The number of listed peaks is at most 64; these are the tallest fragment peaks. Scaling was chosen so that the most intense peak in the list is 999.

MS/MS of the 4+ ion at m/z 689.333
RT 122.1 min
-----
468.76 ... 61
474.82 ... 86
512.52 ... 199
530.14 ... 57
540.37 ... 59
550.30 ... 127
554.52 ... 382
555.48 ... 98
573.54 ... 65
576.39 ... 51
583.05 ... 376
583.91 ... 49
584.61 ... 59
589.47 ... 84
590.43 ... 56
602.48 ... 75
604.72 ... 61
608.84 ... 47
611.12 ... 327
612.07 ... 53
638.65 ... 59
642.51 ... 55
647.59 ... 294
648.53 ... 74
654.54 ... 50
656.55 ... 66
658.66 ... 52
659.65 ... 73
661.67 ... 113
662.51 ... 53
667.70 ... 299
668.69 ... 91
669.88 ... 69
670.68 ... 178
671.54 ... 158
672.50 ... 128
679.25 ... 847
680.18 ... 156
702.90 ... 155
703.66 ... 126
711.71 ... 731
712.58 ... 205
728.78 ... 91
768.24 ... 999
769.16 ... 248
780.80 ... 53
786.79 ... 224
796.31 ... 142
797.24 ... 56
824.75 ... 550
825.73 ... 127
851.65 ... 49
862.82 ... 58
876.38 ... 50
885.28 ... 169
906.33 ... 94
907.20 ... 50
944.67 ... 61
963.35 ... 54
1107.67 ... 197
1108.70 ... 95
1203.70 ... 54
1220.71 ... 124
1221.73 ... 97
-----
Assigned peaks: y12^3 = 474.82; y13^3 = 512.52; y14^3 = 550.30; y9^2 or b9^2 = 554.52; b5 = 573.54; y10^2 = 583.05; b10^2 = 611.12; y11^2 = 647.59; b11^2 = 667.70; y12^2 = 711.71; y13^2 = 768.24; b13^2 = 796.31; y14^2 or b14^2 = 824.75; y15^2 = 906.33; y16^2 = 963.35; y9 or b9 = 1107.67; b10-NH3 = 1203.70; b10 = 1220.71; b10 iso1 = 1221.73
Putative peptide: VSVLC(+71.04)QENYLIQEGEEITC(+57.02)KDGR (prob. 70%) / something unlisted (prob. 30%)
Neutral mass: 2753.303 Da

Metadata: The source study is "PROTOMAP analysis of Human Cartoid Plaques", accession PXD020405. Sampled organism(s): Homo sapiens. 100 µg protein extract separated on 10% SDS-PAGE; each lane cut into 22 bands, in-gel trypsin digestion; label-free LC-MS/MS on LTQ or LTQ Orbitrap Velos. Sample conditions: material: carotid atherosclerotic plaque tissue; clinical group: carotid atherosclerosis; method: SDS-PAGE in-gel tryptic digest, label-free LC-MS/MS; fraction: gel band 3. Enzymatic digestion was performed using trypsin. Fragmentation method: CID. Fragment tolerance: 0.5 m/z.